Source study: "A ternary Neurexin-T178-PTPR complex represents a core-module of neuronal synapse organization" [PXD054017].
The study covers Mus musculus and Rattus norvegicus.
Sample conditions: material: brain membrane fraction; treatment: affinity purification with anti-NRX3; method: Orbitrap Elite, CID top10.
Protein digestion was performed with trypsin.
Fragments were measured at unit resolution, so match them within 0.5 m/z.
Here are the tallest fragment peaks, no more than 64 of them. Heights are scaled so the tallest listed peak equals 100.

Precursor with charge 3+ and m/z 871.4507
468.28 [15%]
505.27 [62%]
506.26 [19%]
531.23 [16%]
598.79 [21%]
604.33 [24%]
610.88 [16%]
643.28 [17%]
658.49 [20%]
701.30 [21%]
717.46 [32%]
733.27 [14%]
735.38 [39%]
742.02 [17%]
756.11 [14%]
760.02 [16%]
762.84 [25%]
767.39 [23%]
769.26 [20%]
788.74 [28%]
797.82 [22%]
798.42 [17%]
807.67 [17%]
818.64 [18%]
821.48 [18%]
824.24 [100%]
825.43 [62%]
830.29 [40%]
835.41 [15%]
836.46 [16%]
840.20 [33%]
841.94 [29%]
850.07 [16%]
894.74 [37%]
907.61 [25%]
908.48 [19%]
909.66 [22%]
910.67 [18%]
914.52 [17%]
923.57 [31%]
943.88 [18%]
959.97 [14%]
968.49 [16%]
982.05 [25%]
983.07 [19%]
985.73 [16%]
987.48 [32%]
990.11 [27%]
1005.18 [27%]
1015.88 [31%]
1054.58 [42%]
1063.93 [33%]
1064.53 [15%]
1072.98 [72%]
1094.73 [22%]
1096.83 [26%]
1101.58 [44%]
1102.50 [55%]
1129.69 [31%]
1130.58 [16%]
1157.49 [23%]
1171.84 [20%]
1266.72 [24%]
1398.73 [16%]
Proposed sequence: AGLILPTELWTAMLN(+0.98)YGYVGC(+57.02)IR
How sure: 0.85
Runners-up: none of these, 0.15
Modifications: deamidation on N15 and carbamidomethylation on C21 | Formula: C120H186N28O33S2 | Theoretical neutral mass: 2611.3179 Da | Backbone bonds with an ion: 11 of 22 | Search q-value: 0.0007 | Neutral mass: 2611.330 Da
Fragment annotation: 505.27: y4, 604.33: y5, 767.39: y6, 824.24: y7, 987.48: y8, 1102.50: y9, 760.02: y13++, 909.66: y15++, 1072.98: y18++, 1129.69: y19++, 468.28: b5, 1094.73: b10, 1266.72: b12, 756.11: b14++, 894.74: b16++, 923.57: b17++, 1005.18: b18++, 1054.58: b19++, 914.52: b17-H2O++, 506.26: y4 M+1, 825.43: y7 M+1